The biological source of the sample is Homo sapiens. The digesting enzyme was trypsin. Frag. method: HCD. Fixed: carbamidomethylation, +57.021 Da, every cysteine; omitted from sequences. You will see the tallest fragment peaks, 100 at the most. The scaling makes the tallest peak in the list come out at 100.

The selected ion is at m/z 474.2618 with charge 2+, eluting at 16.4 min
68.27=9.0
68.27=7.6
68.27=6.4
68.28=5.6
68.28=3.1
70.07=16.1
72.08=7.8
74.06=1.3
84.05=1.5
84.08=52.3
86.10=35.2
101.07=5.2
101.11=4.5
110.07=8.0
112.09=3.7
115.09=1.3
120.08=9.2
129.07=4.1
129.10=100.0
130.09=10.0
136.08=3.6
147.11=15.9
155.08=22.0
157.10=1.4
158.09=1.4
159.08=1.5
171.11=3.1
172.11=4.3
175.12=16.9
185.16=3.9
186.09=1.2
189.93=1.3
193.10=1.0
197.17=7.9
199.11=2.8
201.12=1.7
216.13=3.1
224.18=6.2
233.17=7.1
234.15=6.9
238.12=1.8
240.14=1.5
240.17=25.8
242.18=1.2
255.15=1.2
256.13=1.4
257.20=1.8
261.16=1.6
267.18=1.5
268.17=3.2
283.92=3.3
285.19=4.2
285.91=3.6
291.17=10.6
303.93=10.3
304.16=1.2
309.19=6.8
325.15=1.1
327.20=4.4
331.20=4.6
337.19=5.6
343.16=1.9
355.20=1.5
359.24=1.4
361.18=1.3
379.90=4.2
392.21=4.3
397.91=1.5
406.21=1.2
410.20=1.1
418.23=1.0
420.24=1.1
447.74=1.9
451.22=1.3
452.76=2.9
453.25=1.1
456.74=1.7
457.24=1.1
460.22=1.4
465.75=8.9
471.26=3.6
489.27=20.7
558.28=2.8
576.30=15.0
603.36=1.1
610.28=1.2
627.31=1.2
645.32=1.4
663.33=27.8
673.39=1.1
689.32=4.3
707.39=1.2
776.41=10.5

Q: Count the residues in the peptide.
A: It contains 9 residues.

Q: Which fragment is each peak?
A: {"147.11": "y1", "234.15": "y2", "291.17": "y3", "392.21": "y4", "489.27": "y5", "576.30": "y6", "663.33": "y7", "776.41": "y8", "172.11": "b1", "285.19": "b2", "129.10": "y1-H2O", "130.09": "y1-NH3", "216.13": "y2-H2O", "471.26": "y5-H2O", "558.28": "y6-H2O", "645.32": "y7-H2O", "267.18": "b2-H2O", "268.17": "b2-NH3", "355.20": "b3-NH3", "257.20": "a2", "465.75": "p-NH3++", "238.12": "internal-PTG-H2O", "256.13": "internal-PTG", "343.16": "internal-SPTG", "70.07": "imm P", "74.06": "imm T", "84.08": "imm K-NH3", "86.10": "imm L/I", "101.11": "imm K"}

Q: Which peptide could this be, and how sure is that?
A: [Carbamyl]-KISSPTGSK 0.99

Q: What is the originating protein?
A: Prohibitin-2 (PHB2, Q99623), residues 89 to 97.